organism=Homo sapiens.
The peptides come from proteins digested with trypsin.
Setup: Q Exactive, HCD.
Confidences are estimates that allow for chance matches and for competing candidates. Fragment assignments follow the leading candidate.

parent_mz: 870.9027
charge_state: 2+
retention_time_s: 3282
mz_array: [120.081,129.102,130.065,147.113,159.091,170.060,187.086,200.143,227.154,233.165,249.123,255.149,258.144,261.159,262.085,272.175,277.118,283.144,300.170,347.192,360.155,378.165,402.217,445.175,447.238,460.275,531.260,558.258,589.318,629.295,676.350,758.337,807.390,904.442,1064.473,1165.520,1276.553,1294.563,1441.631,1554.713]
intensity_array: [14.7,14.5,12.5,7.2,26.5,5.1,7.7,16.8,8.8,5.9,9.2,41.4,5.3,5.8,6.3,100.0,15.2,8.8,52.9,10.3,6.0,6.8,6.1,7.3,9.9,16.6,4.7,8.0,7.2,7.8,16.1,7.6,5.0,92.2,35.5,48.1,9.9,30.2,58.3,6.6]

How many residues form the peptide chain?
Its length is 14 residues.

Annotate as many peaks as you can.
y1 at 147.113, y3 at 347.192, y4 at 460.275, y5 at 589.318, y6 at 676.350, y7 at 807.390, y8 at 904.442, y9 at 1064.473, y10 at 1165.520, y11 at 1294.563, y12 at 1441.631, y13 at 1554.713, b2 at 300.170, b3 at 447.238, y1-H2O at 129.102, y2-H2O at 258.144, y11-H2O at 1276.553, a2 at 272.175, int(LF-CO) at 233.165, int(FE-CO) at 249.123, int(LF) at 261.159, int(TC[Carbamidomethyl]) at 262.085, int(FE) at 277.118, int(FET-H2O) at 360.155, int(FET) at 378.165, int(PMSE) at 445.175, int(PMSEL) at 558.258, int(PMSELA) at 629.295, immonium F at 120.081, immonium W at 159.091

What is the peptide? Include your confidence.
{"WLFETC[Carbamidomethyl]PMSELAEK": "99%"}

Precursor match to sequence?
The mass error is +0.6 ppm, as the calculated m/z is 870.9022.